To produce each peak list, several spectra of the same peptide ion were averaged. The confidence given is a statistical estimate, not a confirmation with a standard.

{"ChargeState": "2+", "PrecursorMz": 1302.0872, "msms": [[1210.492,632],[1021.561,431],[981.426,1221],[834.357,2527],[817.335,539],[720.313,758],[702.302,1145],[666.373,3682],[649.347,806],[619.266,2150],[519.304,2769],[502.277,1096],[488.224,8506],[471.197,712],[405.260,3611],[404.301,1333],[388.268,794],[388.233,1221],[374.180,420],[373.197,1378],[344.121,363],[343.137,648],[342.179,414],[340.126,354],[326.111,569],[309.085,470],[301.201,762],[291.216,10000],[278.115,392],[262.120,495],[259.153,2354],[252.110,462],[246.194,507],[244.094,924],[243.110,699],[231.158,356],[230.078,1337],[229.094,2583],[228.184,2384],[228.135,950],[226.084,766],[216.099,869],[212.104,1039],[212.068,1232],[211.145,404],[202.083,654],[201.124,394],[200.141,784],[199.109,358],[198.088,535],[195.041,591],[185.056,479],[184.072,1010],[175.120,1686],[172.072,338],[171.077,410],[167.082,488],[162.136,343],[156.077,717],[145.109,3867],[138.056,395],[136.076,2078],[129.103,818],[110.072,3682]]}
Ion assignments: 291.216 -> y1, 405.260 -> y2, 519.304 -> y3, 666.373 -> y4, 1021.561 -> y7, 259.153 -> b1, 373.197 -> b2, 488.224 -> b3, 619.266 -> b4, 720.313 -> b5, 834.357 -> b6, 981.426 -> b7, 1210.492 -> b9, 388.233 -> y2-NH3, 502.277 -> y3-NH3, 649.347 -> y4-NH3, 471.197 -> b3-NH3, 702.302 -> b5-H2O, 817.335 -> b6-NH3, 231.158 -> a1, 198.088 -> internal TN-H2O, 202.083 -> internal ND-CO, 216.099 -> internal TN, 226.084 -> internal EN-H2O, 229.094 -> internal NN, 230.078 -> internal ND, 243.110 -> internal NQ, 244.094 -> internal EN, 262.120 -> internal NF, 145.109 -> intact tag
ID: [+144.1021]-NNDMTNFNDEENNQIFNNK[+144.1021]
Estimated probability: 99%
Mods: an iTRAQ 4-plex tag on the N-terminus and an iTRAQ 4-plex tag on K19 | Calculated monoisotopic mass: 2602.1598 Da | Intensity explained: 68% | Bonds covered: 13 of 18 | Order not fixed by the main ion series: N8-D9, E10-N12, N13-I15

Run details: Source species: Plasmodium falciparum. Spectra were acquired by HCD fragmentation.